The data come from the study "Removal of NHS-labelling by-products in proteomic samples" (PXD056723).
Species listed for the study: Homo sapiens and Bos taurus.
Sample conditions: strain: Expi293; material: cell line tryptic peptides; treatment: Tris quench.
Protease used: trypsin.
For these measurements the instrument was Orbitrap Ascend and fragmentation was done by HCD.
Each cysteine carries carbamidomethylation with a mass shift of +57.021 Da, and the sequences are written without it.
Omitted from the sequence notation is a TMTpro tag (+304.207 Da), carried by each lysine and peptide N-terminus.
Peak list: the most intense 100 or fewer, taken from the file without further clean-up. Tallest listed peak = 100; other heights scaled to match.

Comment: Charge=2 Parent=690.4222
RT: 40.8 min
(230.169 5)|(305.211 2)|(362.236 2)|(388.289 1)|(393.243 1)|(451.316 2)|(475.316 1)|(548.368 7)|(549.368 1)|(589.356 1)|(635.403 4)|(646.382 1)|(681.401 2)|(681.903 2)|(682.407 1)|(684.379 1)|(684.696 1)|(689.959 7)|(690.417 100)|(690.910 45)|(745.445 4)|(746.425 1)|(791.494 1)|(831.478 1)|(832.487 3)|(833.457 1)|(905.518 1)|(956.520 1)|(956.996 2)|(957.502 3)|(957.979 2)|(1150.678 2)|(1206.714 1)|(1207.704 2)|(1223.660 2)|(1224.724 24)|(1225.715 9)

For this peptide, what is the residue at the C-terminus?
K = lysine.

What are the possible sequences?
GINGVSPK
Est. probability: 99%

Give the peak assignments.
548.368 (y2+) | 635.403 (y3+) | 745.445 (b5+) | 832.487 (b6+) | 681.903 (parent-NH3++) | 451.316 (y1+) | 362.236 (b1+) | 305.211 (tag ion) | 905.518 (y6+) | 475.316 (b2+) | 682.407 (parent-NH3++ M+1) | 589.356 (b3+) | 549.368 (y2+ M+1) | 646.382 (b4+) | 791.494 (y5+)